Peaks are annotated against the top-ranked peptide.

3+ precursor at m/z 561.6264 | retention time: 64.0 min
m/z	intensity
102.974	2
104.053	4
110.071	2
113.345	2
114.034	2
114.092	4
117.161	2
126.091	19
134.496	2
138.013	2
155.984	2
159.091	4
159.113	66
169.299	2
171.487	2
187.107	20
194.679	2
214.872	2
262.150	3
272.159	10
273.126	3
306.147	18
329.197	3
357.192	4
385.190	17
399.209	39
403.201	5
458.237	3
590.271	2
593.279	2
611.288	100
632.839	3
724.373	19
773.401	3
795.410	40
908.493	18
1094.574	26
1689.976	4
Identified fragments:
| m/z | ion |
|---|---|
| 262.150 | y2 |
| 399.209 | y3 |
| 611.288 | y5 |
| 306.147 | y5^2 |
| 724.373 | y6 |
| 795.410 | y7 |
| 908.493 | y8 |
| 1094.574 | y9 |
| 632.839 | y10^2 |
| 187.107 | b2 |
| 593.279 | y5-H2O |
| 159.113 | a2 |
| 272.159 | internal TK[Acetyl] |
| 329.197 | internal K[Acetyl]W-CO |
| 357.192 | internal K[Acetyl]W |
| 385.190 | internal MTK[Acetyl]-H2O |
| 403.201 | internal MTK[Acetyl] |
| 458.237 | internal TK[Acetyl]W |
| 104.053 | immonium M |
| 110.071 | immonium H |
| 126.091 | immonium K(ac)-NH3 |
| 159.091 | immonium W |
Call: SVMTK[Acetyl]WLAIPDHSR (high, 99%)
Mods: acetylation on K5; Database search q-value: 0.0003; Taxon: Mus musculus

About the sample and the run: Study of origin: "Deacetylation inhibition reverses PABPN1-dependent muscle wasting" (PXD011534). The sample is from Mus musculus. Muscle protein reduced (DTT), alkylated (IAA), trypsin-digested; acetyl-lysine peptides enriched with PTMScan immunoaffinity beads, C18 cleanup; one-hour gradient on Q Exactive HF, technical duplicates. Conditions of this sample: genotype: PABPN1 knockdown (shRNA); extract: acetyl-lysine peptide enrichment. The proteins underwent trypsin digestion.